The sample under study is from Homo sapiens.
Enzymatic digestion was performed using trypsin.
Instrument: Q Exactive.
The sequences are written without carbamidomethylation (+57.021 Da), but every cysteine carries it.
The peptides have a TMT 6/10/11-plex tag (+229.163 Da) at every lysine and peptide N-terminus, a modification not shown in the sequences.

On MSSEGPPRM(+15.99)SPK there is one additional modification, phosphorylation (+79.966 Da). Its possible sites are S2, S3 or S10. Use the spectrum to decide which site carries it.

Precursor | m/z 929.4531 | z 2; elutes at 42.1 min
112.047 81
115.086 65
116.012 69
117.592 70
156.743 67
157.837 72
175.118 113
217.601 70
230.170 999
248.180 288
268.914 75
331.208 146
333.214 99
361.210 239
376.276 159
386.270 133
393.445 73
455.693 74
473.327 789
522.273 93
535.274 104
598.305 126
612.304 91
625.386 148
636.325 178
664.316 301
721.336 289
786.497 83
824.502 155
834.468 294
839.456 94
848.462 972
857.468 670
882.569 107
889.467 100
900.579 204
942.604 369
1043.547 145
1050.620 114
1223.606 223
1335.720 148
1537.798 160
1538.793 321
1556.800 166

A fit to b3+ at 535.274, b4+ at 664.316 and b5+ at 721.336 is obtained with S10 and not with S3. ion(s): b3+ at 535.274, b4+ at 664.316 and b5+ at 721.336 | fits: S10 | does not fit: S2. Site = S10; peptide = MSSEGPPRM(+15.99)S(+79.97)PK.

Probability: 0.99
Ions assigned: 230.170 [tag ion]; 333.214 [a1+]; 361.210 [b1+]; 376.276 [y1+]; 473.327 [y2+]; 535.274 [b3+]; 636.325 [a4+]; 664.316 [b4+]; 721.336 [b5+]